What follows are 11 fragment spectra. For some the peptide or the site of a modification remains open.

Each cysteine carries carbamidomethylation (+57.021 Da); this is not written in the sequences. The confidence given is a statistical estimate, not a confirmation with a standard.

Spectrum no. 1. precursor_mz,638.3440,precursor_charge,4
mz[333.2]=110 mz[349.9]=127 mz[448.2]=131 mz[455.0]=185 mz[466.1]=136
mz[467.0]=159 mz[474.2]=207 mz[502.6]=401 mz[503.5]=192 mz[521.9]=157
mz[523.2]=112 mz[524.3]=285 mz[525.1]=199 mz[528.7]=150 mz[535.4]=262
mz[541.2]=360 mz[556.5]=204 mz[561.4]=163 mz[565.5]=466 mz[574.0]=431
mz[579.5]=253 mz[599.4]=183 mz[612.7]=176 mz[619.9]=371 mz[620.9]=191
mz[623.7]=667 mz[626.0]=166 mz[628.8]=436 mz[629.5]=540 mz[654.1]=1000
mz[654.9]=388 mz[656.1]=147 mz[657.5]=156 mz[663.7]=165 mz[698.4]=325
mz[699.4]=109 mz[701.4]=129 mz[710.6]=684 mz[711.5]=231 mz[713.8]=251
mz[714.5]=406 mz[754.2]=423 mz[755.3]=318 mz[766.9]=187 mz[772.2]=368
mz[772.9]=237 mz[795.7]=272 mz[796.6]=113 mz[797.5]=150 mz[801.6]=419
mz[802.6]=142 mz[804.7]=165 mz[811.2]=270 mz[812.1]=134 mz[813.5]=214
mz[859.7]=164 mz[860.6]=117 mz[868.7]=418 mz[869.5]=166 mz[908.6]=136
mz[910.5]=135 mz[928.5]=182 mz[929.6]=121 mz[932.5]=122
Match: FSIRPIVDNSLCVHLVHLDASR via the M+2 peak
Match confidence: 99%
Not ruled out: none found
Share of listed intensity explained: 40%
Protein match: Uncharacterized protein (CHLRE_09g387949v5, A8J135)
Measured neutral mass: 2549.347 Da (M+2 peak)
Residues the ladder does not order: F1-S2, I3-I6, V13-H14, A20-R22
Peak assignments:
* 654.1 = y11(2+)
* 710.6 = y12(2+)
* 565.5 = b10(2+)
* 574.0 = y10(2+)
* 754.2 = y13(2+)
* 868.7 = y15(2+)
* 714.5 = b6
* 772.2 = y20(3+)
* 541.2 = y14(3+)
* 698.4 = y6
* 811.2 = y14(2+) or b14-H2O(2+)
* 813.5 = b7
* 928.5 = b8
* 561.4 = y5
* 521.9 = b9(2+)
* 797.5 = y7
* 910.5 = y8
* 448.2 = y4
* 929.6 = b8 iso1
* 333.2 = y3
* 699.4 = y6 iso1

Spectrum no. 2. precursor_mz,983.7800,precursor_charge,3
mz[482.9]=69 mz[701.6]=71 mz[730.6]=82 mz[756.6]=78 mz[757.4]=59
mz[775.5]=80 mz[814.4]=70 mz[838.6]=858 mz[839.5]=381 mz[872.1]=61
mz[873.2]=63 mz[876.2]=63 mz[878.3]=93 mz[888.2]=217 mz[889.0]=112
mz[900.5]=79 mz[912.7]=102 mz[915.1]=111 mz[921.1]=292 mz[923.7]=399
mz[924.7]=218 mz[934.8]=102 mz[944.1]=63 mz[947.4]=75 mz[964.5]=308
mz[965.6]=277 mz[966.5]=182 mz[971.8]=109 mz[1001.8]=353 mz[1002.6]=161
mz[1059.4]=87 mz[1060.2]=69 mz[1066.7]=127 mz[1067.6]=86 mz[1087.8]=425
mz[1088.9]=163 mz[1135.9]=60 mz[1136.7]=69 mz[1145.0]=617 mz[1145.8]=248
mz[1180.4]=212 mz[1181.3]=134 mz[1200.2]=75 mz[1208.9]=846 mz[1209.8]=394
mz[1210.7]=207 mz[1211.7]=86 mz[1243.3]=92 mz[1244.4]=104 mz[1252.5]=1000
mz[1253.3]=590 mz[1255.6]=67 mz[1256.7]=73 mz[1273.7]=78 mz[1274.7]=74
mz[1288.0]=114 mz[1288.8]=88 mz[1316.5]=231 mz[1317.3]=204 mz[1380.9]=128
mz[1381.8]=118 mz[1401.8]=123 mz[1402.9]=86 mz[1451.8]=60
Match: STEGASGAN[Deamidated]GDGVAVGCRPAAVPCCVLCR
Match confidence: 55%
Not ruled out: STEGASGANGDGVAVGCRPAAVPCCVLCR via the M+1 peak - 35%
Deamidation and a 13C precursor both add about 1 Da.
Protein match: Cytoplasmic tRNA 2-thiolation protein 2 (CHLRE_01g043500v5, A0A2K3E7L8)
Measured neutral mass: 2948.318 Da
Peak assignments for the leading candidate:
* 1252.5 = y24(2+)
* 838.6 = y14(2+)
* 1208.9 = y23(2+)
* 1145.0 = y21(2+)
* 1087.8 = y20(2+)
* 923.7 = y16(2+)
* 1001.8 = y18(2+)
* 964.5 = y7
* 1316.5 = y26(2+)
* 888.2 = y15(2+)
* 1180.4 = y22(2+)
* 1288.0 = y25(2+)
* 878.3 = y26(3+)
* 1059.4 = y19(2+)
* 947.4 = y7-NH3
* 1200.2 = y23-H2O(2+)
* 482.9 = y7(2+)
* 944.1 = b21(2+)
* 873.2 = b19(2+)

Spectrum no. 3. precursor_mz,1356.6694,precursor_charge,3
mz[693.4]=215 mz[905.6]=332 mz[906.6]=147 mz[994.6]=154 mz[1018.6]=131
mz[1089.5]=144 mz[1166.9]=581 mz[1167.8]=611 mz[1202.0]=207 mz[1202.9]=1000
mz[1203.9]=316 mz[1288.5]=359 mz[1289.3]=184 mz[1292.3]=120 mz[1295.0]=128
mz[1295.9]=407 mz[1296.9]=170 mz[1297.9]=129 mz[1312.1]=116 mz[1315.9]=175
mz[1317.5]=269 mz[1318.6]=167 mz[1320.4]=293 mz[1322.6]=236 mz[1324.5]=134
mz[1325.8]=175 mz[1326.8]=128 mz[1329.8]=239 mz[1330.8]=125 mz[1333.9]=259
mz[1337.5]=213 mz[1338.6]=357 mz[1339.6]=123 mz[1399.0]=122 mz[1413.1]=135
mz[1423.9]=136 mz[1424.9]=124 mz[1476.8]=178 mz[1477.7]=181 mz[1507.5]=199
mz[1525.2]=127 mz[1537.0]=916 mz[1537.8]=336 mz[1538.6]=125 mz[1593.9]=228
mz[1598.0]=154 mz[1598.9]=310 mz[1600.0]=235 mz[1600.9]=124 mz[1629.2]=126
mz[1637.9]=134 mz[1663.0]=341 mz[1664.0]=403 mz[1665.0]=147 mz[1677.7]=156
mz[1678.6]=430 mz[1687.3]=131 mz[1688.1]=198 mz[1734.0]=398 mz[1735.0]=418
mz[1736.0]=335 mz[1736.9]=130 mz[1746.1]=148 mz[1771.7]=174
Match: AEVLIADPANPGSQIWAPICSVDNN[Deamidated]DDLAILVGDTLCK via the M+2 peak
Match confidence: 35%
Not ruled out: AEVLIADPANPGSQIWAPICSVDN[Deamidated]NDDLAILVGDTLCK via the M+2 peak - 35%; AEVLIADPANPGSQ[Deamidated]IWAPICSVDNNDDLAILVGDTLCK via the M+2 peak - 15%
Protein match: SRCR domain-containing protein (CHLRE_10g458900v5, A0A2K3DBQ8)
Measured neutral mass: 4066.986 Da (M+2 peak)
Peak assignments for the leading candidate:
* 1202.9 = y11 or y22(2+)
* 1537.0 = y28(2+)
* 1166.9 = y21(2+)
* 1735.0 = b17 iso1
* 1295.9 = y23(2+)
* 1664.0 = b16 iso1
* 1734.0 = b17
* 1663.0 = b16
* 905.6 = y8
* 1593.9 = y29(2+)
* 693.4 = y6
* 1477.7 = b15 iso1
* 1476.8 = b15
* 994.6 = b10
* 906.6 = y8 iso1
* 1423.9 = b27-H2O(2+)
* 1637.9 = b31(2+)
* 1018.6 = y9

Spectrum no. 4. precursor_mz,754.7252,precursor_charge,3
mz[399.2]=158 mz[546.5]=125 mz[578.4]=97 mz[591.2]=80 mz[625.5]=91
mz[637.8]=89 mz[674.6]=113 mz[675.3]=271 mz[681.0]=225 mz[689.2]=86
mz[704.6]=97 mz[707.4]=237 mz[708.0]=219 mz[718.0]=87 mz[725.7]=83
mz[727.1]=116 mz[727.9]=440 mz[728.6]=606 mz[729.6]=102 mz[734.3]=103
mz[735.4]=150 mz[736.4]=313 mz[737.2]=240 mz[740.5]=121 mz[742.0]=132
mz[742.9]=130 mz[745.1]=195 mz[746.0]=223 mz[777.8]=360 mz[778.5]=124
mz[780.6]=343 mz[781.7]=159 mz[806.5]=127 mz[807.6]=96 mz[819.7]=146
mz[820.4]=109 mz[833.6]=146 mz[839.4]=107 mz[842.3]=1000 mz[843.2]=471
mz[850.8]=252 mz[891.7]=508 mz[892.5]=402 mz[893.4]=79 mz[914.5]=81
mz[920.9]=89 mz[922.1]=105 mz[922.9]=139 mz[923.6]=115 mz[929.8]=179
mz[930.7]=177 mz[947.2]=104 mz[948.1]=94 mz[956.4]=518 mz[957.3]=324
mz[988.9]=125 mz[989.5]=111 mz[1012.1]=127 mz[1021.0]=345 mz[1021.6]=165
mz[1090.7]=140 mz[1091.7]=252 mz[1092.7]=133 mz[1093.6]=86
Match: GYEEVEVPALKPKPFADNEK via the M+2 peak
Match confidence: 90%
Not ruled out: none found
Share of listed intensity explained: 30%
Protein match: Uncharacterized protein (CHLRE_17g744147v5, A0A2K3CS00)
Measured neutral mass: 2261.154 Da (M+2 peak)
Residues the ladder does not order: G1-Y2, P8-K13, P14-K20
Peak assignments:
* 842.3 = y15(2+)
* 956.4 = y17(2+) or b9-H2O
* 891.7 = y16(2+)
* 727.9 = y13(2+)
* 777.8 = y14(2+)
* 1021.0 = y18(2+)
* 707.4 = b6
* 806.5 = b7
* 820.4 = y7
* 578.4 = b5 or y10-H2O(2+)
* 689.2 = b6-H2O

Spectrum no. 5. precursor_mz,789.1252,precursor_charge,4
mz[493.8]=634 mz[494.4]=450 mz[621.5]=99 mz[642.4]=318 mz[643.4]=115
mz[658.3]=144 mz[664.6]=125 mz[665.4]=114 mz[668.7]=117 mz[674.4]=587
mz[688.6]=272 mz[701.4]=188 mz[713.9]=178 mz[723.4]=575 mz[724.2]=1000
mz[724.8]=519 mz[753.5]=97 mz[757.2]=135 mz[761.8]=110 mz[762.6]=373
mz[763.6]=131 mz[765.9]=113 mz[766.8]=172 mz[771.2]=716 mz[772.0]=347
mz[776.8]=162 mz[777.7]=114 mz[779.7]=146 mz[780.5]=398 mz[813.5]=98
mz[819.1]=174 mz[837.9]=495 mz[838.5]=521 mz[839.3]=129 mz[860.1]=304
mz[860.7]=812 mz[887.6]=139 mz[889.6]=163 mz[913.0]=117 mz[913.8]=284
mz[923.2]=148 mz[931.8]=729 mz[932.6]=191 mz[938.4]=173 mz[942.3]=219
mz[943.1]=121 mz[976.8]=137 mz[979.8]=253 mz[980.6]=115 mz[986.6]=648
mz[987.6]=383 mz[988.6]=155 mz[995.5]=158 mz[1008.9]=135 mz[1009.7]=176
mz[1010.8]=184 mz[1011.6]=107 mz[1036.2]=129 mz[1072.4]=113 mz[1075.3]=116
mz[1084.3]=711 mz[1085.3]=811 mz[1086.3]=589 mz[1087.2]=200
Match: KPDGEDPESGRFYLQYHFPPSSVGETGR via the M+1 peak
Match confidence: 90%
Not ruled out: none found
Share of listed intensity explained: 26%
Measured neutral mass: 3152.472 Da (M+1 peak)
Residues the ladder does not order: K1-D6, P7-E8, S9-F12, Y13-Q15, P20-R28
Peak assignments:
* 860.7 = b15(2+)
* 1084.3 = b18(2+)
* 986.6 = y10
* 837.9 = y15(2+) or y22(3+)
* 987.6 = y10 iso1
* 762.6 = y20(3+)
* 642.4 = b6
* 942.3 = b16(2+)
* 1010.8 = b17(2+)
* 938.4 = b9-NH3 or y25(3+)
* 889.6 = y9
* 658.3 = b12(2+)
* 643.4 = b6 iso1

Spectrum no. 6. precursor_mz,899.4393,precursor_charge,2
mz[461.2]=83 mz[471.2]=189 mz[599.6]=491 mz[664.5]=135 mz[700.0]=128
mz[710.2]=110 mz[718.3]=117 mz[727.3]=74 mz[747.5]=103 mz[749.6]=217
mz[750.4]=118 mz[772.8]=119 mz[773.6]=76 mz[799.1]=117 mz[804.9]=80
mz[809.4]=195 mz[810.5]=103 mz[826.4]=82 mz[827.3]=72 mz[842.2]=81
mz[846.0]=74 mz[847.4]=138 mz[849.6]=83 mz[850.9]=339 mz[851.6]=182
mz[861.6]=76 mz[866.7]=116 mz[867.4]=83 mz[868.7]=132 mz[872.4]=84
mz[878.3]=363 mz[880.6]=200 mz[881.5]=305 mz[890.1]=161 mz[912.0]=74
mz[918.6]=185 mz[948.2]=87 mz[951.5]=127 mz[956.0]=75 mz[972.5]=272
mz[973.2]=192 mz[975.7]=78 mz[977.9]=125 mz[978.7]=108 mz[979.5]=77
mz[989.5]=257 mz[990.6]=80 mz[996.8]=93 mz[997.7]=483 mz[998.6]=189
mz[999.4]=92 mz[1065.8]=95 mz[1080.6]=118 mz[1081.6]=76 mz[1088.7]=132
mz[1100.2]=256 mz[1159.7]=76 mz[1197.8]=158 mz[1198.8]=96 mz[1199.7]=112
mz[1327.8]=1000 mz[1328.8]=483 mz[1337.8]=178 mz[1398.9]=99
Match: ADAAAAPAAVAAEDAAAASGR
Match confidence: 90%
Not ruled out: none found
Error: -0.7 ppm
Share of listed intensity explained: 42%
Protein match: Pseudouridine synthase RsuA/RluA-like domain-containing protein (CHLRE_07g346750v5, A0A2K3DKZ4)
Measured neutral mass: 1796.864 Da
Residues the ladder does not order: A1-A5, P7-A8, D14-A16, A17-R21
Peak assignments:
* 1327.8 = y15
* 1328.8 = y15 iso1
* 972.5 = y11-NH3
* 989.5 = y11
* 880.6 = b11
* 809.4 = b10
* 471.2 = b6
* 918.6 = y10
* 1337.8 = b16
* 847.4 = y9
* 664.5 = y15(2+)
* 1088.7 = y12
* 700.0 = y16(2+)
* 951.5 = b12
* 1080.6 = b13
* 718.3 = y8
* 810.5 = b10 iso1
* 1398.9 = y16
* 461.2 = y5
* 990.6 = y11 iso1
* 1159.7 = y13
* 1081.6 = b13 iso1

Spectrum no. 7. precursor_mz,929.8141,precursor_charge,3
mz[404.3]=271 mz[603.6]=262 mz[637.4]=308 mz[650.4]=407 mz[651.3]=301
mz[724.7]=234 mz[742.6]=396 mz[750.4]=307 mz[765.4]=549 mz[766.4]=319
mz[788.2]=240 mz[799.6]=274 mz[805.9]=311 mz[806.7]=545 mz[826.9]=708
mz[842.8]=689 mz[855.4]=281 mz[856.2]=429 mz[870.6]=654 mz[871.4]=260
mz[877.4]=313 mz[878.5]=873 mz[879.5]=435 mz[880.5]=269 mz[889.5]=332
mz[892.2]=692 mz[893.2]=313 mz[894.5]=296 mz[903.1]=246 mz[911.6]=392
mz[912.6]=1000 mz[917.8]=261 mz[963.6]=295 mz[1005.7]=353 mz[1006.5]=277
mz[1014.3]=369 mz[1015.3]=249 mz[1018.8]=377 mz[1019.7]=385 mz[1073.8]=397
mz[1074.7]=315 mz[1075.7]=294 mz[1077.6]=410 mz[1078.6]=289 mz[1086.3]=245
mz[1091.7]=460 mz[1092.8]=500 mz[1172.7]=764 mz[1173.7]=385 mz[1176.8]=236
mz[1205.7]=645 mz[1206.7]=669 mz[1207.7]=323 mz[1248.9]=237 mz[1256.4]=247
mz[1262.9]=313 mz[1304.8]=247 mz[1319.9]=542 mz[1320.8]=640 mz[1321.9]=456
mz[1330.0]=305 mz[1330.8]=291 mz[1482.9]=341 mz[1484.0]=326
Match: YVLVERPTDVFYVNGGVIDMDTRK via the M+1 peak
Match confidence: 95%
Not ruled out: none found
Share of listed intensity explained: 33%
Protein match: FAS1 domain-containing protein (CHLRE_16g693950v5, A0A2K3CSC7)
Measured neutral mass: 2786.420 Da (M+1 peak)
Residues the ladder does not order: Y1-V2, L3-R6, P7-V10, G16-V17, M20-D21, T22-R23
Peak assignments:
* 878.5 = y7
* 1172.7 = b10
* 1205.7 = y11
* 1320.8 = b23(2+)
* 765.4 = y6
* 1319.9 = b11
* 1091.7 = y10
* 879.5 = y7 iso1
* 650.4 = y5
* 1173.7 = b10 iso1
* 1014.3 = y18(2+)
* 1482.9 = b12
* 1484.0 = b12 iso1
* 766.4 = y6 iso1
* 1262.9 = y22(2+)
* 877.4 = b15(2+)
* 404.3 = y3
* 603.6 = y11(2+)
* 1304.8 = y12

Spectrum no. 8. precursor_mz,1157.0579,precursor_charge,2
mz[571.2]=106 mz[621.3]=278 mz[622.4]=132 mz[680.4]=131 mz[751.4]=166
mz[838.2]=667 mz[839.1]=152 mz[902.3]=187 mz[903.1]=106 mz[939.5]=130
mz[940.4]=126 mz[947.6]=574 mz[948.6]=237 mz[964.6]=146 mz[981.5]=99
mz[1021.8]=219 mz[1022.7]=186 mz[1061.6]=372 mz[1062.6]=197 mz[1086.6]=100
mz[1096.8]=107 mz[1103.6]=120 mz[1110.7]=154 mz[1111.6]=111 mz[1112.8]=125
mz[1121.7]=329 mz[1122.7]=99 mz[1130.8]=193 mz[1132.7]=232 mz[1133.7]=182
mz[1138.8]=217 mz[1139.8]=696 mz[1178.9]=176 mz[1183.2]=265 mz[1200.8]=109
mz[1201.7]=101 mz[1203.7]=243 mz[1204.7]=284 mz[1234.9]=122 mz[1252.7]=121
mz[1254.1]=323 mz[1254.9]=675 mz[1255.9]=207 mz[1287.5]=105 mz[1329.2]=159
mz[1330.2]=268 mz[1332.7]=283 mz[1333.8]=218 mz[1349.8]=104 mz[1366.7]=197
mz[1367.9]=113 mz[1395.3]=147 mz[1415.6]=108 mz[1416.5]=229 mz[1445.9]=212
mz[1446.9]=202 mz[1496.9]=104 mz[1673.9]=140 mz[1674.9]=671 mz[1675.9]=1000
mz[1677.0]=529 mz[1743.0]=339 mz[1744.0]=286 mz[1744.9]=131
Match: AAANQDPAELEAANPVASW[Dioxidation]LSR
Match confidence: 35%
Not ruled out: none found
Measured neutral mass: 2312.101 Da
Peak assignments:
* 947.6 = y8
* 1061.6 = y9
* 1743.0 = y16
* 1121.7 = y21(2+)
* 1744.0 = y16 iso1
* 1332.7 = y12
* 1203.7 = y11
* 948.6 = y8 iso1
* 1132.7 = y10
* 1333.8 = y12 iso1
* 1445.9 = y13
* 1446.9 = y13 iso1
* 1062.6 = y9 iso1
* 1366.7 = b14
* 1133.7 = y10 iso1
* 751.4 = y6
* 1110.7 = b11
* 680.4 = y5
* 1252.7 = b13
* 1367.9 = b14 iso1
* 1111.6 = b11 iso1
* 571.2 = b6
* 981.5 = b10

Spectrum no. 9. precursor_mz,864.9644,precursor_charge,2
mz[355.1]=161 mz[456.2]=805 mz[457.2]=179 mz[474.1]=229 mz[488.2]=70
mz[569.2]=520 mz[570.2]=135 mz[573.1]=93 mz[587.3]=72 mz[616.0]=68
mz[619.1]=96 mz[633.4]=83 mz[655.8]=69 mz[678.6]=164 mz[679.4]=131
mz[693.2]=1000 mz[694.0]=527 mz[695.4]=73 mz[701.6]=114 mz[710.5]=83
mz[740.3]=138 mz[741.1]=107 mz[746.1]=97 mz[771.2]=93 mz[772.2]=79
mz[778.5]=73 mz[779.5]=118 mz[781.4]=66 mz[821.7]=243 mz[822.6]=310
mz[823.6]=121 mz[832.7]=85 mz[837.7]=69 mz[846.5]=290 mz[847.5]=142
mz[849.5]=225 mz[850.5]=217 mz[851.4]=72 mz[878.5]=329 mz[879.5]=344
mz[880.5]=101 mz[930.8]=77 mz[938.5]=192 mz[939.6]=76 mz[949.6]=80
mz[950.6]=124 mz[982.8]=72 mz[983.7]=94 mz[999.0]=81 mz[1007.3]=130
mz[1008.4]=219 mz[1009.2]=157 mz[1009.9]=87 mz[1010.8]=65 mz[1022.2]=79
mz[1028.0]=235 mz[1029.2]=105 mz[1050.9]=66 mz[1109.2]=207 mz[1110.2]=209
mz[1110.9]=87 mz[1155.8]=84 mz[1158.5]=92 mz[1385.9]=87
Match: EAAAPPAAVAPPPVPESR via the M+2 peak
Match confidence: 65%
Not ruled out: none found
Measured neutral mass: 1727.914 Da (M+2 peak)
Peak assignments:
* 693.2 = y14(2+)
* 878.5 = y8
* 849.5 = b10
* 949.6 = y9
* 778.5 = b9
* 587.3 = y5
* 488.2 = y4
* 781.4 = y7

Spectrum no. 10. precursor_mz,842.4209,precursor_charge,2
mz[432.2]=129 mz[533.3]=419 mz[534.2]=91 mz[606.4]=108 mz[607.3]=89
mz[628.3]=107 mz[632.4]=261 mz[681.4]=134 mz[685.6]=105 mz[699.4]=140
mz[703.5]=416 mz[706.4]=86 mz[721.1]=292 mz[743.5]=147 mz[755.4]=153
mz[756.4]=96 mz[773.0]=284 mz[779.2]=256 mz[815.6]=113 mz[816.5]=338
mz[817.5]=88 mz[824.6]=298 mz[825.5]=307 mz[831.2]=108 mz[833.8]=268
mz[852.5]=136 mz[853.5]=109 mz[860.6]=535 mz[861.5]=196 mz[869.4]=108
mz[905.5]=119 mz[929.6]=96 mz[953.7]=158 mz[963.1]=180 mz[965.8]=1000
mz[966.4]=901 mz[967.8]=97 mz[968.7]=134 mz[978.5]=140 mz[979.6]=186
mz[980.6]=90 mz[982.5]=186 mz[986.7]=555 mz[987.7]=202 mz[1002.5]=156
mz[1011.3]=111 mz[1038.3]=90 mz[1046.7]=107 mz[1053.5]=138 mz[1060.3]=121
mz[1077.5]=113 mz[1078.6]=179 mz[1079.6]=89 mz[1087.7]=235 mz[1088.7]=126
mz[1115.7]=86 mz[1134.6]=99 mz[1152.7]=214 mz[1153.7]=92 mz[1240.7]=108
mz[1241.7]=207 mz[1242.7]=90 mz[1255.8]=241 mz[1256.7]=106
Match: VVMLYVDEETSIER via the M+1 peak
Match confidence: 55%
Not ruled out: none found
Measured neutral mass: 1682.827 Da (M+1 peak)
Peak assignments:
* 1078.6 = b9
* 978.5 = y8
* 432.2 = y7(2+)
* 1077.5 = y9
* 1240.7 = y10
* 606.4 = b5
* 1079.6 = b9 iso1

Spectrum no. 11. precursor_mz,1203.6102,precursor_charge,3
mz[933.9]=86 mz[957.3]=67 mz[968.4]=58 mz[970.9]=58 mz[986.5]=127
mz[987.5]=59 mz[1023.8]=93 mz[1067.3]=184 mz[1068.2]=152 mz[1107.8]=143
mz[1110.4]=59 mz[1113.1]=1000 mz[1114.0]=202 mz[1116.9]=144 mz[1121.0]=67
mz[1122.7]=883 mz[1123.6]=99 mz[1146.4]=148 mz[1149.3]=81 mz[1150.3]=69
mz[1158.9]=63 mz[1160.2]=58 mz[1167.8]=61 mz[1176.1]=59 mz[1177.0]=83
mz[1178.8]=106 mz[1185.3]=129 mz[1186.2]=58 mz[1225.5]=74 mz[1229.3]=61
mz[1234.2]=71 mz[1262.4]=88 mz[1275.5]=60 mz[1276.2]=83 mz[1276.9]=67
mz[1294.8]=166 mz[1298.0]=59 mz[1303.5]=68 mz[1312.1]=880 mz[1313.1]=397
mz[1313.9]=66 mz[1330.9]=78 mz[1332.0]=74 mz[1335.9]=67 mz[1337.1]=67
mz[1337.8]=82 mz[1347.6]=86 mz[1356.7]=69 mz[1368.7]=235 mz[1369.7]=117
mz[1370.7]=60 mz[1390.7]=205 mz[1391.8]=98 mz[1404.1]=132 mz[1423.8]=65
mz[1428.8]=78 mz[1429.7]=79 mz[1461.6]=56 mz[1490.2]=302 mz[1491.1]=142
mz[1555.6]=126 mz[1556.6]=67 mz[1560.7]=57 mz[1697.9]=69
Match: no peptide assigned
Measured neutral mass: 3607.809 Da

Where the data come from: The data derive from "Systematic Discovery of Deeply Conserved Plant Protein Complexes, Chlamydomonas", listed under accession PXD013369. Sample from Chlamydomonas reinhardtii. For digestion, trypsin was used. The fragment scans are low resolution (about ±0.5 m/z).